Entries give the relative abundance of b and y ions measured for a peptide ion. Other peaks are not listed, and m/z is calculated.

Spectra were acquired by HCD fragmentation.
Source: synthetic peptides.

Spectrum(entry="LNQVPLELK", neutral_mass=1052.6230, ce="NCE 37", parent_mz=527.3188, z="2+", masses=[940.5462,826.5033,698.4447,599.3763,502.3235,455.2613,389.2395,356.1928,300.1918,260.1969,228.1343,147.1128], heights=[4,5,19,100,7,2,11,18,7,18,24,8], annotation=["y8","y7","y6","y5","y4","b4","y3","b3","y5++","y2","b2","y1"])

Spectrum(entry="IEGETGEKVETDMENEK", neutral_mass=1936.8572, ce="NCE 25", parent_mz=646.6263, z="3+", masses=[1094.4670,995.3986,912.8938,866.3560,848.3726,819.8618,765.3083,755.3405,704.8167,650.2814,611.7846,536.7615,519.2409,429.1980,390.1983,300.1554,243.1339,147.1128], heights=[2,4,36,4,100,3,2,15,6,3,2,1,2,2,1,3,25,2], annotation=["y9","y8","y16++","y7","y15++","y14++","y6","y13++","y12++","y5","y10++","b10++","y4","b4","y3","b3","b2","y1"])

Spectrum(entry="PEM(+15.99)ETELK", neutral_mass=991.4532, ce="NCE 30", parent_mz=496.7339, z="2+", masses=[895.4077,846.3550,766.3651,733.2709,619.3297,604.2283,503.1806,490.2871,389.2395,374.1380,260.1969,227.1026,147.1128], heights=[100,6,93,48,29,7,24,28,7,26,100,66,95], annotation=["y7","b7","y6","b6","y5","b5","b4","y4","y3","b3","y2","b2","y1"])

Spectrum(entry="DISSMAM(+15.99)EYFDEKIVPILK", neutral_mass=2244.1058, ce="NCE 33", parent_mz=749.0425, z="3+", masses=[1493.8250,1364.7825,1201.7191,1054.6506,1009.0047,965.4886,939.6237,921.9727,856.4524,820.9338,747.4161,682.8948,682.4861,601.3632,569.4021,470.3337,373.2809,316.1503,260.1969,229.1183,147.1128], heights=[11,11,19,17,14,11,14,14,25,14,22,6,6,3,19,100,6,11,44,56,28], annotation=["y12","y11","y10","y9","y17++","y16++","y8","y15++","y14++","y13++","y12++","y11++","y6","y10++","y5","y4","y3","b3","y2","b2","y1"])